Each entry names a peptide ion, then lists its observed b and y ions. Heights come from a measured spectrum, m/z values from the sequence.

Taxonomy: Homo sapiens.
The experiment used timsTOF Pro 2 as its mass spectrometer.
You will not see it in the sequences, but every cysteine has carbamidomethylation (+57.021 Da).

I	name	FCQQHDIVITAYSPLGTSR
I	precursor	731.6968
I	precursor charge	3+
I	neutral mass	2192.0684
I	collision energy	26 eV
mz	rel_int	Ion
420.220	50	y4
514.735	100	b8++
526.772	27	y10++
571.277	78	b9++
583.314	62	y11++
621.800	64	b10++
630.357	67	y6
657.319	39	b11++
717.389	47	y7
738.851	73	b12++
782.367	58	b13++
880.452	81	y8
929.393	27	b7
951.489	46	y9
1028.462	38	b8
1052.537	57	y10
1141.546	35	b9
1313.631	39	b11
END

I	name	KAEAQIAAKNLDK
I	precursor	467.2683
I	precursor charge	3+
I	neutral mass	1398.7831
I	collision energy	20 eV
mz	rel_int	Ion
262.140	36	y2
264.642	60	b5++
329.182	24	b3
513.291	19	b10++
528.278	35	b5
536.311	39	y10++
569.833	30	b11++
600.833	36	y11++
617.362	40	y5
627.346	45	b12++
636.351	100	y12++
641.362	41	b6
688.399	16	y6
759.436	46	y7
783.436	23	b8
872.520	35	y8
911.531	26	b9
END

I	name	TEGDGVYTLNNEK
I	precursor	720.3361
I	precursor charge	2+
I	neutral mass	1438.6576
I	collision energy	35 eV
mz	rel_int	Ion
390.198	50	y3
403.146	60	b4
504.241	71	y4
559.236	62	b6
617.325	66	y5
718.373	94	y6
722.299	35	b7
823.347	78	b8
881.436	100	y7
936.431	96	b9
980.505	60	y8
1037.526	76	y9
1152.553	26	y10
1209.575	73	y11
END

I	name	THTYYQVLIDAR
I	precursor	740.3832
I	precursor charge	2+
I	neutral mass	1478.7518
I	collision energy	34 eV
mz	rel_int	Ion
239.114	100	b2
246.156	32	y2
340.162	31	b3
503.225	47	b4
587.351	19	y5
666.288	23	b5
686.420	25	y6
794.347	9	b6
814.478	26	y7
977.541	29	y8
1006.499	15	b8
1140.605	15	y9
1241.652	25	y10
END

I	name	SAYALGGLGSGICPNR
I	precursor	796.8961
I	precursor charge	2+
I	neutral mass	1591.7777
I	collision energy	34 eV
mz	rel_int	Ion
322.140	27	b3
386.215	25	y3
393.177	42	b4
506.261	45	b5
546.245	74	y4
563.282	36	b6
620.304	31	b7
659.329	22	y5
716.351	25	y6
733.388	34	b8
790.409	33	b9
803.383	39	y7
860.404	100	y8
877.441	12	b10
934.463	37	b11
973.488	25	y9
1030.510	53	y10
1047.547	11	b12
1087.531	65	y11
1200.615	22	y12
1207.578	7	b13
1271.652	22	y13
END

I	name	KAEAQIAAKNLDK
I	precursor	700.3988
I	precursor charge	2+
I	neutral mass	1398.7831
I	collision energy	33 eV
mz	rel_int	Ion
400.219	42	b4
489.267	75	y4
528.278	81	b5
617.362	91	y5
641.362	100	b6
688.399	85	y6
712.399	56	b7
759.436	32	y7
783.436	47	b8
872.520	39	y8
911.531	81	b9
1000.579	54	y9
1025.574	50	b10
1071.616	57	y10
1138.658	59	b11
1253.685	58	b12
1271.695	32	y12
END

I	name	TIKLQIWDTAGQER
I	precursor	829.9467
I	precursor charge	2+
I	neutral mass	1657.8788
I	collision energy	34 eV
mz	rel_int	Ion
343.234	69	b3
432.220	50	y3
489.242	44	y4
560.279	31	y5
661.326	70	y6
697.461	54	b6
776.353	28	y7
883.540	91	b7
962.433	100	y8
998.567	53	b8
1075.517	61	y9
1203.575	44	y10
1316.659	35	y11
END

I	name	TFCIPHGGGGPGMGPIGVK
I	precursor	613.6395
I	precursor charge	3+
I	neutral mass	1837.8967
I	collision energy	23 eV
mz	rel_int	Ion
249.123	29	b2
303.203	45	y3
456.752	27	y10++
522.238	46	b4
570.361	25	y6
659.340	59	y15++
663.790	18	b14++
715.882	22	y16++
758.423	30	y8
795.898	100	y17++
797.369	47	b17++
855.476	28	y9
869.432	26	y18++
984.436	11	b10
1026.540	24	y12
1083.562	18	y13
END

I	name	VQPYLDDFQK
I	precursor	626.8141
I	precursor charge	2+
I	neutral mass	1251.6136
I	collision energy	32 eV
mz	rel_int	Ion
228.134	57	b2
422.240	67	y3
537.267	45	y4
652.294	65	y5
765.378	100	y6
928.441	39	y7
1025.494	84	y8
END

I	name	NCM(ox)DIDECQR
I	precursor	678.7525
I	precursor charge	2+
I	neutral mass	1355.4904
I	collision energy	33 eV
mz	rel_int	Ion
275.081	39	b2
303.178	52	y2
463.208	60	y3
537.143	76	b4
592.251	29	y4
650.227	16	b5
707.278	89	y5
765.254	36	b6
820.362	30	y6
894.297	19	b7
935.389	100	y7
1082.424	61	y8
END

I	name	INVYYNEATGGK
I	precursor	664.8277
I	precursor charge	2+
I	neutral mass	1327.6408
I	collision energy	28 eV
mz	rel_int	Ion
228.134	54	b2
327.203	100	b3
362.203	40	y4
433.241	41	y5
490.266	41	b4
562.283	36	y6
653.329	30	b5
676.326	42	y7
839.389	63	y8
967.452	21	b8
1002.453	56	y9
1068.500	36	b9
1101.521	50	y10
1215.564	9	y11
END

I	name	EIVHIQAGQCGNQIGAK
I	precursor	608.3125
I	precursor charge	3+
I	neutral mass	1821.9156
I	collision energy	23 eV
mz	rel_int	Ion
315.682	83	y6++
424.208	97	y8++
424.735	87	b8++
488.237	65	y9++
488.764	100	b9++
516.748	93	y10++
552.267	73	y11++
592.345	77	b5
630.357	49	y6
654.312	89	b12++
687.378	72	y7
720.404	36	b6
791.441	28	b7
847.409	73	y8
847.444	17	y16++
848.462	48	b8
975.468	27	y9
976.521	77	b9
1193.573	27	b11
END

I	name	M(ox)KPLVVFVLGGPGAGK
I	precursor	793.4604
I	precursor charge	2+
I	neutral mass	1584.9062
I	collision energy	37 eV
mz	rel_int	Ion
429.246	12	y5
486.274	100	b4
543.289	74	y7
656.373	90	y8
755.441	21	y9
902.509	56	y10
1001.578	69	y11
1043.632	77	b9
1310.783	91	y14
END